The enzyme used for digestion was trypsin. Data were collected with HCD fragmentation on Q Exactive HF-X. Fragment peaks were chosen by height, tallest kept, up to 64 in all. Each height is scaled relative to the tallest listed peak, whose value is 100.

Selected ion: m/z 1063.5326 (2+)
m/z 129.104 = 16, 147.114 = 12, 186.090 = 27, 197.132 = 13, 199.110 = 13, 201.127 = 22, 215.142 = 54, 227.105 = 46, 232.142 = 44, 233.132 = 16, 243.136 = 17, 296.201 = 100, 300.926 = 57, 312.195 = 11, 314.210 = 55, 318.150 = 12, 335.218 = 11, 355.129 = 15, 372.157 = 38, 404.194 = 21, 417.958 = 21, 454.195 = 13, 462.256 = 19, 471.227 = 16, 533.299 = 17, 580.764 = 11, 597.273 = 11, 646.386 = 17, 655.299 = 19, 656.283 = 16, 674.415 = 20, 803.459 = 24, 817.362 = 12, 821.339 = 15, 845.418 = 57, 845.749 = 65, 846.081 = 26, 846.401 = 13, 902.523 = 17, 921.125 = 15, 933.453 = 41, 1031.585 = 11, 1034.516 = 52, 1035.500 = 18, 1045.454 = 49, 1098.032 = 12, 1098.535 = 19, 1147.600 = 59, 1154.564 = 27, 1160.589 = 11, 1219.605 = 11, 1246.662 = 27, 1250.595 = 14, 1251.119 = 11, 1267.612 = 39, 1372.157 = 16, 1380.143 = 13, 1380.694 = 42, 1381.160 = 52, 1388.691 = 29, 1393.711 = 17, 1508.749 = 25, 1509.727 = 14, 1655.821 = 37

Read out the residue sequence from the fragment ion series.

Given a precursor m/z of 1063.5326 and a charge of 2+, the neutral mass equals 2125.051 Da.

y-ion series, C-terminus onward, starting at 19.018 (water plus a proton):
y1 147.114: +128.096 = K
y? 462.256: +315.142 = an unassigned stretch
y? 533.299: +71.043 = A
y? 646.386: +113.087 = L/I
y? 933.453: +287.067 = an unassigned stretch
y? 1034.516: +101.063 = T
y? 1147.600: +113.084 = L/I
y? 1246.662: +99.062 = V
y? 1393.711: +147.049 = F
y? 1508.749: +115.038 = D
y? 1655.821: +147.072 = F
Step from the final y ion to the whole peptide (MH+): 470.24 = an unassigned stretch

The b series goes from the N-terminus, and its starting value is a proton (1.007):
b2 186.090: +185.083 = a gap, perhaps A + N, or G + Q
b? 372.157: +186.067 = a gap, perhaps W, or A + D, or E + G
b? 471.227: +99.070 = V
b? 1250.595: +779.368 = an unassigned stretch

Given the precursor mass, the b ion at 1250.595 and the y ion at 933.453 break bonds that are 56.98 apart: G
Given the precursor mass, the b ion at 1250.595 and the y ion at 646.386 break bonds that are 230.08 apart: a gap, perhaps E + T

Reading, N- to C-terminus: [185.083 Da][186.067 Da]VFDFVLTG[230.08 Da]LA[315.142 Da]K (unresolved stretches are given as masses). Read L as L or I.

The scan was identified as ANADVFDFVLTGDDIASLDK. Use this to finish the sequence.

AN accounts for the 185.083 gap (calc. 185.080).
AD accounts for the 186.067 gap (calc. 186.064).
DD accounts for the 230.08 gap (calc. 230.054).
SLD accounts for the 315.142 gap (calc. 315.143).
Whole peptide: calculated 2125.022 Da, measured 2125.051.

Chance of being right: 0.99
Explained peaks:
int. VLT-H2O	296.201
y(11)	1147.600
int. VLT	314.210
y(10)	1034.516
y(9)	933.453
b(4)	372.157
y(15)	1655.821
y(12)	1246.662
b(2)	186.090
y(14)	1508.749
y(4)	462.256
y(5)	533.299
y(13)	1393.711
y(6)	646.386
b(5)	471.227
y(1)-H2O	129.104
b(4)-NH3	355.129
b(12)	1250.595
b(5)-NH3	454.195
y(1)	147.114